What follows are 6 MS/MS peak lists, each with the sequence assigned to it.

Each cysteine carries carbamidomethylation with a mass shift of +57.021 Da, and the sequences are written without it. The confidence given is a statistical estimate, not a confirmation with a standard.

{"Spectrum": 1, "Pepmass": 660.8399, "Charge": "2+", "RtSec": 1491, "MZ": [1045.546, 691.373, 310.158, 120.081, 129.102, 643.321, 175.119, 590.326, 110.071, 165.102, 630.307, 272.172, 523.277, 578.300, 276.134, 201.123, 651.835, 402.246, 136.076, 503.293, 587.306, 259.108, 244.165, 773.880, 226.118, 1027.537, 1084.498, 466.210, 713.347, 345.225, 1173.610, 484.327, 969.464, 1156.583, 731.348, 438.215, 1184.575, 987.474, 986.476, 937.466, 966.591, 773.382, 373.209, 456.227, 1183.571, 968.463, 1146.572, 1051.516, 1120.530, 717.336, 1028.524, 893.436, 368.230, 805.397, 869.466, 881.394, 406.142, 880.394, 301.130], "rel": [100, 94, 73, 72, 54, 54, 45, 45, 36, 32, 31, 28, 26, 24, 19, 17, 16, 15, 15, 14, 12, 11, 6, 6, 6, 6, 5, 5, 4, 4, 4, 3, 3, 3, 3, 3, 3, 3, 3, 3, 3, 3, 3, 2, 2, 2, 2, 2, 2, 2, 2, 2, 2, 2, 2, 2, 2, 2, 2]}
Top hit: FQK(bio)TSTGAVR
Confidence in the match: 90%
Ions assigned: 175.119 y1 +R, 345.225 y3 +AV, 402.246 y4 +G, 503.293 y5 +T, 590.326 y6 +S, 691.373 y7 +T, 1045.546 y8 +K(bio), 523.277 y8^2+, 1173.610 y9 +Q, 587.306 y9^2+, 276.134 b2 +FQ, 630.307 b3 +K(bio), 731.348 b4 +T, 1027.537 y8-H2O, 1028.524 y8-NH3, 1156.583 y9-NH3, 578.300 y9-H2O^2+, 259.108 b2-NH3, 713.347 b4-H2O, 651.835 parent-H2O^2+, 438.215 int(K(bio)T-H2O), 456.227 int(K(bio)T), 120.081 imm. F

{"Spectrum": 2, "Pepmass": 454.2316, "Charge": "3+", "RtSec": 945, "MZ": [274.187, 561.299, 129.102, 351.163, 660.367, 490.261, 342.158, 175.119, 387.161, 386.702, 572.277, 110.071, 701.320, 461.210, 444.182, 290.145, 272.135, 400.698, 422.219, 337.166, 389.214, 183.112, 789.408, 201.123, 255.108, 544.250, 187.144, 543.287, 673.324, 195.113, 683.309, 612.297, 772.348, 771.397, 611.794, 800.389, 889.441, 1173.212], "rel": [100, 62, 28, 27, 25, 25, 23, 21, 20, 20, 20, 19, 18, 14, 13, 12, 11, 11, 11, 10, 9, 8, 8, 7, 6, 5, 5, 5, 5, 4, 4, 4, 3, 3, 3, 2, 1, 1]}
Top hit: DRN(deam)GKEVATDVR
Confidence in the match: 98%
Ions assigned: 175.119 y1 +R, 274.187 y2 +V, 389.214 y3 +D, 195.113 y3^2+, 490.261 y4 +T, 561.299 y5 +A, 660.367 y6 +V, 789.408 y7 +E, 272.135 b2 +DR, 387.161 b3 +N(deam), 444.182 b4 +G, 572.277 b5 +K, 701.320 b6 +E, 351.163 b6^2+, 800.389 b7 +V, 400.698 b7^2+, 544.250 b10^2+ +ATD, 543.287 y5-H2O, 771.397 y7-H2O, 255.108 b2-NH3, 683.309 b6-H2O, 342.158 b6-H2O^2+, 673.324 a6

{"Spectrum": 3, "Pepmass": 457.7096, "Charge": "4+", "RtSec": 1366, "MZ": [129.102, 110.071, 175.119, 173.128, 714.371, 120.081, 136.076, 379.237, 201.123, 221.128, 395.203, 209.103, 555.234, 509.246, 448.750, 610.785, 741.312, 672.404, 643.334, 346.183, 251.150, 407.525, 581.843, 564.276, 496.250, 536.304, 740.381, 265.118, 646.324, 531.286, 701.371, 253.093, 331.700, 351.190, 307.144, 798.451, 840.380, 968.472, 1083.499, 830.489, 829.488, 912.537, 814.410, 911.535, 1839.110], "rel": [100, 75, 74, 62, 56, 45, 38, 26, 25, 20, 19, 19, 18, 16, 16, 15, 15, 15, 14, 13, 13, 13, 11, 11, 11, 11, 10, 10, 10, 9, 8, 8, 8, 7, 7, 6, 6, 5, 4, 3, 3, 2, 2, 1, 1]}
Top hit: CM(ox)TVVHDKVWCGYR picked at isotope +1
Confidence in the match: 99%
Ions assigned: 175.119 y1 +R, 395.203 y3 +GY, 555.234 y4 +C, 741.312 y5 +W, 840.380 y6 +V, 968.472 y7 +K, 1083.499 y8 +D, 610.785 y9^2+ +H, 407.525 y9^3+, 110.071 imm. H, 136.076 imm. Y

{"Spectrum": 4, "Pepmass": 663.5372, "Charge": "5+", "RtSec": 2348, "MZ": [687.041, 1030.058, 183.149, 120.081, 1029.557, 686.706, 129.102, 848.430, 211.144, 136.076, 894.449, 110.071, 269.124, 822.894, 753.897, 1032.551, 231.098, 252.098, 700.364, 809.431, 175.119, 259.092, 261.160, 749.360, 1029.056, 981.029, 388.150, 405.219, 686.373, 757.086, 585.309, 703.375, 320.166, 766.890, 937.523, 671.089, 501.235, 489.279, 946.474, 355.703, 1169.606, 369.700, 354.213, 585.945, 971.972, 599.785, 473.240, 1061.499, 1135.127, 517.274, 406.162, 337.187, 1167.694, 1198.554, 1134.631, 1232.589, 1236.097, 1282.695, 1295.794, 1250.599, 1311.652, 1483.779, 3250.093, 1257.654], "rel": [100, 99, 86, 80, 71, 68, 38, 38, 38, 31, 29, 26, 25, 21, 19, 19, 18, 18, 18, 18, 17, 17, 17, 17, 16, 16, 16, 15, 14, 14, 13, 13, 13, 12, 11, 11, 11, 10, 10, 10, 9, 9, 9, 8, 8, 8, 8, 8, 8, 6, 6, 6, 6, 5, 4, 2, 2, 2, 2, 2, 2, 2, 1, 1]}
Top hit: EEFLIPIYHQVAVQFADLHDTPGRMQEK picked at isotope +2
Confidence in the match: 90%
Ions assigned: 946.474 y8, 1061.499 y9 +D, 1198.554 y10 +H, 599.785 y10^2+, 1311.652 y11 +L, 749.360 y13^2+ +AD, 822.894 y14^2+ +F, 971.972 y17^2+ +AVQ, 259.092 b2 +EE, 406.162 b3 +F, 129.102 y1-H2O, 388.150 b3-H2O, 501.235 b4-H2O, 231.098 a2, 110.071 imm. H, 120.081 imm. F, 136.076 imm. Y

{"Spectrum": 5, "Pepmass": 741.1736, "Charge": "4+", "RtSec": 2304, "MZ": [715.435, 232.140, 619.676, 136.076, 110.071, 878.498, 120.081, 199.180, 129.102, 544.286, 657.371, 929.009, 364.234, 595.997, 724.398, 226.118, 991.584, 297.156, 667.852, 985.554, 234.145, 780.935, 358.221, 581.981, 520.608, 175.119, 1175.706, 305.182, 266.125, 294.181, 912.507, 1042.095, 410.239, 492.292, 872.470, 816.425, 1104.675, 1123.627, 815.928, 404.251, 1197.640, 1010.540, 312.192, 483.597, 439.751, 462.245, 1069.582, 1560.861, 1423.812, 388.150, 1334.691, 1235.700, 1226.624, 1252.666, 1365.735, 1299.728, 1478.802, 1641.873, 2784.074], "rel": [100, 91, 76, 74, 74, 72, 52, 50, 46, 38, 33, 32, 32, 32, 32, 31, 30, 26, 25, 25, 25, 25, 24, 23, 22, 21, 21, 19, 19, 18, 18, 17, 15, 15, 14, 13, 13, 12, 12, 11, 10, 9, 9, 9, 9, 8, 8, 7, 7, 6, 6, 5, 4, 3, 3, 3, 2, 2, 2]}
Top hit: LIHQLLTDIGRYHPQALIYPLTVASK picked at isotope +1
Confidence in the match: 85%
Not ruled out: other (15%)
Ions assigned: 234.145 y2 +SK, 305.182 y3 +A, 404.251 y4 +V, 715.435 y7 +PLT, 358.221 y7^2+, 878.498 y8 +Y, 439.751 y8^2+, 991.584 y9 +I, 1104.675 y10 +L, 1175.706 y11 +A, 364.234 b3 +LIH, 492.292 b4 +Q, 1423.812 b12, 1560.861 b13 +H, 780.935 b13^2+, 595.997 b15^3+ +PQ, 929.009 b16^2+ +A, 619.676 b16^3+, 985.554 b17^2+ +L, 657.371 b17^3+, 1042.095 b18^2+ +I, 1123.627 b19^2+ +Y, 129.102 y1-H2O, 199.180 a2, 226.118 int(PQ), 266.125 int(HQ), 294.181 int(PLT-H2O), 297.156 int(PQA), 312.192 int(PLT), 410.239 int(PQAL), 110.071 imm. H, 136.076 imm. Y

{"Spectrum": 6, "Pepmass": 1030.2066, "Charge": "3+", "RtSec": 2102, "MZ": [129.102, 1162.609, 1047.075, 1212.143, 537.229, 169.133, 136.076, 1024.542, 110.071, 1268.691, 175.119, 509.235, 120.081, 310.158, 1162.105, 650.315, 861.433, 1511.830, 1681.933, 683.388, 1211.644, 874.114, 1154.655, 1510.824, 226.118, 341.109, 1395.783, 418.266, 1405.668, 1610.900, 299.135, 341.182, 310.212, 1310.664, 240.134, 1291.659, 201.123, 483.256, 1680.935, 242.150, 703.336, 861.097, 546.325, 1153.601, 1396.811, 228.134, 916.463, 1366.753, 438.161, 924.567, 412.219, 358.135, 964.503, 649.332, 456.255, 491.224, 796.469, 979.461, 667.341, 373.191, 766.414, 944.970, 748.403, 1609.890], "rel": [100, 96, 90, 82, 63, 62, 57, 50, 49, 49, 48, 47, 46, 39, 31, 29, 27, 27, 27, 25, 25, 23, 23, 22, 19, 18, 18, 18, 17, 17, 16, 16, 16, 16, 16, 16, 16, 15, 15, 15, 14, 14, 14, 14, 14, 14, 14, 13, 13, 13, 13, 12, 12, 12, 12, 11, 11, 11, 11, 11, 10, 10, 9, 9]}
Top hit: QGN(deam)GPVLVCAPSNIAVDQLTEKIHQTGLK
Confidence in the match: 85%
Not ruled out: other (15%)
Ions assigned: 418.266 y4, 546.325 y5 +Q, 683.388 y6 +H, 796.469 y7 +I, 924.567 y8 +K, 1154.655 y10 +TE, 1395.783 y12 +QL, 1510.824 y13 +D, 1609.890 y14 +V, 1680.935 y15 +A, 1162.105 y21^2+, 1211.644 y22^2+ +V, 358.135 b4, 667.341 b7 +PVL, 766.414 b8 +V, 129.102 y1-H2O, 201.123 y4-NH3^2+, 1153.601 y21-NH3^2+, 341.109 b4-NH3, 438.161 b5-NH3, 537.229 b6-NH3, 649.332 b7-H2O, 650.315 b7-NH3, 748.403 b8-H2O, 979.461 b10-H2O, 1024.542 parent-NH3^3+, 299.135 int(PSN), 310.212 int(PVL), 373.191 int(LVC), 412.219 int(PSNI), 483.256 int(PSNIA), 110.071 imm. H, 1511.830 y13 iso1, 1610.900 y14 iso1, 1681.933 y15 iso1

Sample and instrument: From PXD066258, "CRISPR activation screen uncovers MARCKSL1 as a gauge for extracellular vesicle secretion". The sample is from Homo sapiens. The enzyme used for digestion was trypsin. MS2 fragmentation method: HCD.